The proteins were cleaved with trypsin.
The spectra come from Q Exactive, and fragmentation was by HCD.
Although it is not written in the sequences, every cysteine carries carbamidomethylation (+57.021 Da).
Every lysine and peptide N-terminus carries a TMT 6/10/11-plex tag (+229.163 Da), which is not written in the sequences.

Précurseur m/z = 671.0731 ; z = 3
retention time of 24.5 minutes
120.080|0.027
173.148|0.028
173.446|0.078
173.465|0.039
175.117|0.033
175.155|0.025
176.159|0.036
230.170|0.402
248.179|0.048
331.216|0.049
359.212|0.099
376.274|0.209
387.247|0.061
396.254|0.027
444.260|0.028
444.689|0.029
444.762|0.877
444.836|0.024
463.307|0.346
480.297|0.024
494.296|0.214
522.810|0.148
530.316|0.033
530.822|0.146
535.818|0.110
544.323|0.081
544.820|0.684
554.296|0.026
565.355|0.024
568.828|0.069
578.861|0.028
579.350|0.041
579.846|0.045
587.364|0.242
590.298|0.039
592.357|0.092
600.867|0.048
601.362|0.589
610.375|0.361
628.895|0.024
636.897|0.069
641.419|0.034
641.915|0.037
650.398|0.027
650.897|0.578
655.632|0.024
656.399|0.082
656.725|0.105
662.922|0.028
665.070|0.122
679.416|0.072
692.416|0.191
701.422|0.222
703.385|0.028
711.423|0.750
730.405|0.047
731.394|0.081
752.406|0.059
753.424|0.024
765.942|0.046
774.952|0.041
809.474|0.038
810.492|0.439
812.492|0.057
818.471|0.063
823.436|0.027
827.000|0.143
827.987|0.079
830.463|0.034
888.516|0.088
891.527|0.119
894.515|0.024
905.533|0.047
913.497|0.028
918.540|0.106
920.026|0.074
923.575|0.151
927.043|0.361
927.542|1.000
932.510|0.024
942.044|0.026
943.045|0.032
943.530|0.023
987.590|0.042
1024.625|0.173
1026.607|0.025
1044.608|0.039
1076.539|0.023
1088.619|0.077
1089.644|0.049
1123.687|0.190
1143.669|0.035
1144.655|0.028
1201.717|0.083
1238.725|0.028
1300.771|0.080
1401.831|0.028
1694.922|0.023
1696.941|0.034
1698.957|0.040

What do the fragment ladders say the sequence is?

Precursor m/z 671.0731 at 3+ works out to 2010.197 Da neutral mass.

y series, C-terminal end first, starting from the mass of water plus a proton (19.018):
y1 376.274: +357.256 = K(+229.16)
y2 463.307: +87.033 = S
y3 610.375: +147.068 = F
y4 711.423: +101.048 = T
y5 810.492: +99.069 = V
y6 923.575: +113.083 = L/I
y7 1024.625: +101.050 = T
y8 1123.687: +99.062 = V
y9 1238.725: +115.038 = D
Gap from the last y ion to MH+: 772.48 = a stretch of undetermined residues

From the N-terminus, the b series, with one proton (1.007) as its origin:
b1 359.212: +358.205 = E with the terminal +229.16
b? 888.516: +529.304 = a stretch of undetermined residues
b? 987.590: +99.074 = V
b? 1201.717: +214.127 = tentatively L/I + T, order unknown
b? 1401.831: +200.114 = tentatively L/I + S, or T + V, order unknown
Subtracting water and the last b ion from MH+: 591.36 = a stretch of undetermined residues

b 359.212 plus y 1238.725 differs from the neutral mass plus two protons by 414.28 = tentatively G + K(+229.16), order unknown

What the steps support is E<414.28>DVTLVTFSK; they leave the rest open. I and L are not distinguished.

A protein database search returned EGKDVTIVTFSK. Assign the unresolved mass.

GK[TMT6plex] accounts for the 414.28 gap (calc. 414.279).
The whole peptide comes to 2010.197 Da, against 2010.197 measured.

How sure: 99%
Assigned peaks:
mz,ion
120.080,immonium F
230.170,intact tag
331.216,a1
359.212,b1
376.274,y1
387.247,b3(2+)
444.762,b4(2+)
463.307,y2
494.296,b5(2+)
530.316,internal GKD
535.818,b6-H2O(2+)
544.820,b6(2+)
601.362,b7(2+)
610.375,y3
650.897,b8(2+)
665.070,prec-H2O(3+)
692.416,b9-H2O(2+)
701.422,b9(2+)
711.423,y4
765.942,b10-H2O(2+)
774.952,b10(2+)
810.492,y5
818.471,b11(2+)
827.000,y11(2+)
888.516,b4
923.575,y6
987.590,b5
1024.625,y7
1123.687,y8
1201.717,b7
1238.725,y9
1401.831,b9